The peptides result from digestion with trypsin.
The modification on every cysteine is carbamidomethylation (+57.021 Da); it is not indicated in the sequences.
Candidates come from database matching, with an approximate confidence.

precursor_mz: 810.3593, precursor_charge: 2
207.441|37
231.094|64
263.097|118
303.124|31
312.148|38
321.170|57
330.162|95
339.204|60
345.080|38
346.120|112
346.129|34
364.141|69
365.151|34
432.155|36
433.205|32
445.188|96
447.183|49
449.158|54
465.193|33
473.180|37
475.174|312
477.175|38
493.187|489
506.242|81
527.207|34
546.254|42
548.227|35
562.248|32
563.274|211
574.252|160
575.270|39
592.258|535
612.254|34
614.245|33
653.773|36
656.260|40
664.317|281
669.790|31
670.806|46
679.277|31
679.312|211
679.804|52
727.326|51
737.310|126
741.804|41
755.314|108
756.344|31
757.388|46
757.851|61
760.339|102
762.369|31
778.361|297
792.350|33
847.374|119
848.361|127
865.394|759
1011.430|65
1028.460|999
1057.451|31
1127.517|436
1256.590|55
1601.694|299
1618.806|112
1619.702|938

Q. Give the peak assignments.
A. 321.170 is y3 +SSK | 563.274 is y6 +GGQ | 664.317 is y7 +T | 778.361 is y8 +N | 865.394 is y9 +S | 433.205 is y9^2+ | 1028.460 is y10 +Y | 1127.517 is y11 +V | 1256.590 is y12 +E | 679.312 is y13^2+ +T | 263.097 is b2 +FD | 364.141 is b3 +T | 493.187 is b4 +E | 592.258 is b5 +V | 755.314 is b6 +Y | 1057.451 is b9 +SNT | 546.254 is y6-NH3 | 760.339 is y8-H2O | 847.374 is y9-H2O | 848.361 is y9-NH3 | 1011.430 is y10-NH3 | 670.806 is y13-NH3^2+ | 475.174 is b4-H2O | 574.252 is b5-H2O | 737.310 is b6-H2O | 465.193 is a4 | 727.326 is a6 | 1619.702 is prec | 231.094 is int. TE | 330.162 is int. TEV | 346.120 is int. DTE | 445.188 is int. DTEV

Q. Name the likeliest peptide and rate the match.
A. FDTEVYSNTGGQSSK
Posterior probability: 0.99

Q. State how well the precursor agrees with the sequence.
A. Calculation gives m/z 810.3628, hence an error of -4.3 ppm.